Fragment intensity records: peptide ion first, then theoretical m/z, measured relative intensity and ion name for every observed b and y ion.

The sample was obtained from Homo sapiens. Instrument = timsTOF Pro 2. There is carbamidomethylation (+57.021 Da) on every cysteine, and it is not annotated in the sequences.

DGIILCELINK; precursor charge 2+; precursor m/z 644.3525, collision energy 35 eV
<pre>
261.156[858] (y2)
286.140[392] (b3)
374.240[650] (y3)
399.224[242] (b4)
487.324[783] (y4)
512.308[292] (b5)
616.366[267] (y5)
776.397[1000] (y6)
801.381[508] (b7)
889.481[950] (y7)
914.465[375] (b8)
1002.565[408] (y8)
</pre>

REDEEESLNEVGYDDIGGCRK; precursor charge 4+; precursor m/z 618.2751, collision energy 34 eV
<pre>
345.689[1000] (y6^2+)
401.178[164] (b3)
403.203[672] (y7^2+)
438.173[164] (b7^2+)
460.716[497] (y8^2+)
463.245[229] (y3)
494.715[421] (b8^2+)
520.266[169] (y4)
530.221[705] (b4)
542.248[355] (y9^2+)
570.759[530] (y10^2+)
577.287[940] (y5)
616.257[372] (b10^2+)
620.293[492] (y11^2+)
659.263[574] (b5)
684.814[426] (y12^2+)
690.372[361] (y6)
741.836[459] (y13^2+)
788.306[361] (b6)
798.378[530] (y14^2+)
805.398[268] (y7)
875.338[486] (b7)
920.425[246] (y8)
988.422[672] (b8)
1004.424[366] (b18^2+)
1083.489[339] (y9)
1102.465[208] (b9)
1140.510[383] (y10)
1231.507[208] (b10)
1239.579[240] (y11)
</pre>

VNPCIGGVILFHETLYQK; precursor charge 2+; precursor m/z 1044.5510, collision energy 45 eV
<pre>
438.235[1000] (y3)
471.202[447] (b4)
584.286[152] (b5)
641.308[455] (b6)
698.329[794] (b7)
781.409[277] (y6)
910.482[839] (b9)
918.468[598] (y7)
1065.536[393] (y8)
1291.704[116] (y10)
1390.773[188] (y11)
1447.794[205] (y12)
1504.816[161] (y13)
1617.900[438] (y14)
</pre>

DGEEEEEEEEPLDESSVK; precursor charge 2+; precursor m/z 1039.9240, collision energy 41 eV
<pre>
302.098[908] (b3)
333.213[805] (y3)
420.245[782] (y4)
431.141[908] (b4)
549.288[828] (y5)
560.183[793] (b5)
664.315[425] (y6)
689.226[954] (b6)
777.399[942] (y7)
818.269[1000] (b7)
874.452[540] (y8)
947.311[345] (b8)
1003.494[345] (y9)
1076.354[471] (b9)
1132.537[322] (y10)
1205.396[529] (b10)
1261.579[701] (y11)
1390.622[874] (y12)
1519.665[115] (y13)
1530.560[103] (b13)
1648.707[253] (y14)
</pre>